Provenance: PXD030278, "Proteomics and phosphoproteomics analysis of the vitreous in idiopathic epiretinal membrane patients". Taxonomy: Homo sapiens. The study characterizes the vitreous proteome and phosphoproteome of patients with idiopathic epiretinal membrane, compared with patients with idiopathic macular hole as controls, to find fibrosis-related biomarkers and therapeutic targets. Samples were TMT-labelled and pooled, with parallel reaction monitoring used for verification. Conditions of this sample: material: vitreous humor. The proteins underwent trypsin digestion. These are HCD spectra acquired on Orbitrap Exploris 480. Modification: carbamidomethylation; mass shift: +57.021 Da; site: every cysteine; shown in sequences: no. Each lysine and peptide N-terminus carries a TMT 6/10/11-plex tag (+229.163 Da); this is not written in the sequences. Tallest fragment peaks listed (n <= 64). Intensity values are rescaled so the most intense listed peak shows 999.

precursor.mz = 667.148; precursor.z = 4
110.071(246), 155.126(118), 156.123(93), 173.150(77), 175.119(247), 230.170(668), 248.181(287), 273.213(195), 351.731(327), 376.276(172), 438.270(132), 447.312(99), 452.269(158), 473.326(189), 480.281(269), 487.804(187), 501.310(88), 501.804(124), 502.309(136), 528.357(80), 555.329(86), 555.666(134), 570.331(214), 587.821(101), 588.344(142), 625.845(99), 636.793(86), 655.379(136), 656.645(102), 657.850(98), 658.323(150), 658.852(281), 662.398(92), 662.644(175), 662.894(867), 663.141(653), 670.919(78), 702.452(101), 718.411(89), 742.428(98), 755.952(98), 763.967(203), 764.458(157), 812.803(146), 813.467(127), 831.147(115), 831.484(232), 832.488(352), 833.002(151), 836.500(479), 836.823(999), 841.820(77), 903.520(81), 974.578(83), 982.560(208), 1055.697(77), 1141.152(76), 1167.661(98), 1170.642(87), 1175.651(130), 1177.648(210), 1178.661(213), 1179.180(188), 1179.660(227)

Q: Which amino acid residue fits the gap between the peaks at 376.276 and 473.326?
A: Measured gap 97.050 versus residue mass 97.053: a match to proline (P).

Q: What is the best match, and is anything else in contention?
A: KDNSVHWERPQKPK
Confidence: very high

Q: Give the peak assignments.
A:
Imm-H	110.07
intact tag	230.17
b2(2+)	351.73
y1	376.28
b4(2+)	452.27
y2	473.33
b5(2+)	501.80
b5(2+) 13C	502.31
y5(2+)	528.36
y9(3+)	555.33
y9(3+) 13C	555.67
b6(2+)	570.33
y10(3+)	588.34
y12(3+)	655.38
prec-18(4+)	662.64
prec-17(4+)	662.89
prec-17(4+) 13C	663.14
y7(2+)	670.92
b2	702.45
y8(2+)	763.97
y9(2+)	832.49
b4	903.52
y12(2+)	982.56
y5	1055.70

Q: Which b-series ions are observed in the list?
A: b2, b4, b5 and b6.

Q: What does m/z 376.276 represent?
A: At m/z 376.276 the ion is y1, which denotes the last residue (K), charge 1+.

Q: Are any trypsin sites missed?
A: Missed cleavages: 1; C-terminal to K1.

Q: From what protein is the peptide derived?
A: Alpha-2-macroglobulin (A2M, P01023), residues 1177 to 1190.